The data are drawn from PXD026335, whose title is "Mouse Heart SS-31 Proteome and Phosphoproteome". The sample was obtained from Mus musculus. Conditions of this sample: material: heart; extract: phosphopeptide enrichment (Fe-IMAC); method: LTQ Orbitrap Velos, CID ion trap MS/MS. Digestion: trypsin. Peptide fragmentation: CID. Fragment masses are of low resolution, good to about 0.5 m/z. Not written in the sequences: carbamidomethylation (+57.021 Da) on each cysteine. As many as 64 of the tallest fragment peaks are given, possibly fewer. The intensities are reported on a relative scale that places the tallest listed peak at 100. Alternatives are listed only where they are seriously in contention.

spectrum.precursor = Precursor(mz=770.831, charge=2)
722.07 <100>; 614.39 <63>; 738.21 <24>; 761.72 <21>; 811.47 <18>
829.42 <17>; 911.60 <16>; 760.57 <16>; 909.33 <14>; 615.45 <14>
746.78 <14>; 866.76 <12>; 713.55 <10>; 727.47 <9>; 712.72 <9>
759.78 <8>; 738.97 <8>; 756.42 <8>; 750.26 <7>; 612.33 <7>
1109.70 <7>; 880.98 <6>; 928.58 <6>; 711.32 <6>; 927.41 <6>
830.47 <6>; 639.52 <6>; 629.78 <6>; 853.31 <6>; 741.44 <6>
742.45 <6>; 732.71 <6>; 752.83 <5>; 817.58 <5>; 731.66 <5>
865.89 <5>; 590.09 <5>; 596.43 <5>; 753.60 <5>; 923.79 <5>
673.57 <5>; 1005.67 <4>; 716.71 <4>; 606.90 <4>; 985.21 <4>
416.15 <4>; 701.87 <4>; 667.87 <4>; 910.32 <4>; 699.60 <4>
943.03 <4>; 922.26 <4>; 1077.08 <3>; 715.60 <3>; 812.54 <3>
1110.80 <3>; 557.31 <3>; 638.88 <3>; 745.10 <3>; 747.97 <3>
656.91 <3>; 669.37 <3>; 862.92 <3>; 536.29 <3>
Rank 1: S(+79.97)PS(+79.97)PTPSLPPSWK
Match probability: 95%
Not ruled out: S(+79.97)PSPT(+79.97)PSLPPSWK [5%]
Mods: phosphorylation on S1 and phosphorylation on S3; Intensity explained: 48%; Bonds covered: 4 of 12; Protein: Synaptopodin 2-like protein (Synpo2l, Q8BWB1); Residues: 787-799; Organism: Mus musculus; Residues whose order the peaks leave open: S1-S3, P4-T5, P6-S7, P9-K13
What each peak is under the best match: 596.43 (y5-H2O), 614.39 (y5), 615.45 (y5 M+1), 722.07 (precursor-H3PO4^2), 727.47 (y6), 761.72 (precursor-H2O^2), 829.42 (b8-H3PO4), 830.47 (b8-H3PO4 M+1), 909.33 (b8-H2O), 910.32 (b8-H2O M+1), 911.60 (y8), 927.41 (b8), 1109.70 (y10), 1110.80 (y10 M+1)